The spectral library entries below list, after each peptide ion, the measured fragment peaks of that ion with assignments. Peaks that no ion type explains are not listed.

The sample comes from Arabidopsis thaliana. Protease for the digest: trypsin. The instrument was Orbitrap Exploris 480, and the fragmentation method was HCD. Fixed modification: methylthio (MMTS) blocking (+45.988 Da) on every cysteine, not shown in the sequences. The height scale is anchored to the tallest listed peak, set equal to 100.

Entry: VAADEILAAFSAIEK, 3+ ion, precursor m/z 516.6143
120.081: 77.3 "F immonium"
130.086: 14.5 "y1-NH3"
143.118: 43.3 "a2"
171.114: 27.5 "b2"
219.114: 16.2 "int. AF"
245.080: 15.0 "int. DE"
276.156: 31.7 "y2"
316.116: 37.2 "int. ADE"
387.151: 39.6 "int. AADE"
429.198: 17.7 "int. ADEI"
460.278: 44.9 "y4"
486.223: 44.2 "b5"
547.310: 61.8 "y5"
599.306: 51.6 "b6"
694.378: 81.0 "y6"
712.391: 17.7 "b7"
765.416: 100.0 "y7"
836.455: 64.7 "y8"
949.535: 20.8 "y9"
Reliability: high

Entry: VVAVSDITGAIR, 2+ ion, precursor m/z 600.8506
143.118: 16.6 "int. VA-CO"
171.113: 11.6 "int. VA"
171.150: 67.2 "a2"
175.119: 8.5 "y1"
187.108: 1.5 "int. VS"
199.145: 62.0 "b2"
258.146: 2.3 "int. AVS"
270.182: 46.2 "b3"
288.204: 1.5 "y2"
302.136: 1.0 "int. VSD"
341.256: 6.0 "a4"
357.214: 1.3 "int. VAVS"
359.241: 1.2 "y3"
369.250: 2.5 "b4"
373.173: 2.5 "int. AVSD"
416.263: 7.3 "y4"
500.285: 1.7 "y5-NH3"
517.310: 18.0 "y5"
571.310: 1.2 "b6"
630.395: 22.5 "y6"
745.422: 19.0 "y7"
814.444: 2.7 "y8-H2O"
832.454: 95.7 "y8"
931.523: 36.6 "y9"
984.554: 2.6 "y10-H2O"
1002.560: 100.0 "y10"
1101.630: 5.4 "y11"
Reliability: high